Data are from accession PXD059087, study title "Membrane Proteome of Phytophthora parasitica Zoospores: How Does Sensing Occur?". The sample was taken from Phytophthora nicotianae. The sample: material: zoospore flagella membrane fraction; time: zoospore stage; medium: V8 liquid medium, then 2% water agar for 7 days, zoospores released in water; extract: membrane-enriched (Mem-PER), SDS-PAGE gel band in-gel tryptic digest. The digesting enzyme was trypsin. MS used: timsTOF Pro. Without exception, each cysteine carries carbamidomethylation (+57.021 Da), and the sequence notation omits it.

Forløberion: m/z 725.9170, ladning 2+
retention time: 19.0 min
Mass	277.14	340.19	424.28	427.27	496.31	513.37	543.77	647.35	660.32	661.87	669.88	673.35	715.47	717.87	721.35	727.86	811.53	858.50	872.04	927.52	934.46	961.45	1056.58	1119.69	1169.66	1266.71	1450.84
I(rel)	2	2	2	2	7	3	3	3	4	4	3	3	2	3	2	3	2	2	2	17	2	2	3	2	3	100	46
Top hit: LAPLEPDTTKPLR (long shot, 25%)
Peaks accounted for:
- y8, 927.52
- y9, 1056.58
- y10, 1169.66
- y11, 1266.71